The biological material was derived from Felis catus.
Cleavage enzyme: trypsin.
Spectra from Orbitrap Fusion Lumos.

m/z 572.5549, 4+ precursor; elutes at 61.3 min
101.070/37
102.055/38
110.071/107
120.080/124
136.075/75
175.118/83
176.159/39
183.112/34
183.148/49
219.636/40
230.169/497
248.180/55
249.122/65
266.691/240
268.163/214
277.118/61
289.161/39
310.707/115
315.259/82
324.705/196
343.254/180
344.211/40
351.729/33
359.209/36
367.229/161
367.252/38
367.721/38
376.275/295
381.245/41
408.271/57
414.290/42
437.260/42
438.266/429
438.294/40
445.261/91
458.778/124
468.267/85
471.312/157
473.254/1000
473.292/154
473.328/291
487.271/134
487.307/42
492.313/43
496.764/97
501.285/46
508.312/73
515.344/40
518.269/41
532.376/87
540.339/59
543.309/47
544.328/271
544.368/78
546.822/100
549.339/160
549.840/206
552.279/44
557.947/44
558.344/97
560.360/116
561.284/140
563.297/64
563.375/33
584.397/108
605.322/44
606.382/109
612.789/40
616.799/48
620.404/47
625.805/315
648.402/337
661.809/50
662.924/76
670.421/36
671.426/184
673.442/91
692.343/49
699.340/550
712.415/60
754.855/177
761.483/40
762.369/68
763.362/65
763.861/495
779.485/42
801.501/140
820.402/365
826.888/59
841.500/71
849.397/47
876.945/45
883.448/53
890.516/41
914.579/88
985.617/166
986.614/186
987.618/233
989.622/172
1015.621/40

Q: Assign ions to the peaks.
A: 102.06 (immonium E), 110.07 (immonium H), 120.08 (immonium F), 175.12 (y_1), 219.64 (b_2(2+)), 230.17 (cleaved tag), 266.69 (y_2(2+)), 268.16 (b_3(2+)), 324.71 (b_4(2+)), 359.21 (y_4-NH3(2+)), 367.23 (b_1), 367.72 (y_4(2+)), 381.25 (b_5(2+)), 438.27 (b_2), 496.76 (y_6(2+)), 515.34 (y_2-NH3), 532.38 (y_2), 552.28 (y_7-H2O(2+)), 561.28 (y_7(2+)), 616.80 (y_8-H2O(2+)), 620.40 (a_4), 625.81 (y_8(2+)), 648.40 (b_4), 699.34 (y_9(2+)), 754.86 (y_10-H2O(2+)), 761.48 (b_5), 763.86 (y_10(2+)), 820.40 (y_11(2+)), 876.95 (y_12(2+))

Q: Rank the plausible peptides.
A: [TMT6plex]-HAPLIEFEEEESDK[TMT6plex]R
Est. probability: 99%

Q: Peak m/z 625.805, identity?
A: At m/z 625.805 the ion is y_8(2+), which denotes the last 8 residues (EEEESDKR), charge 2+.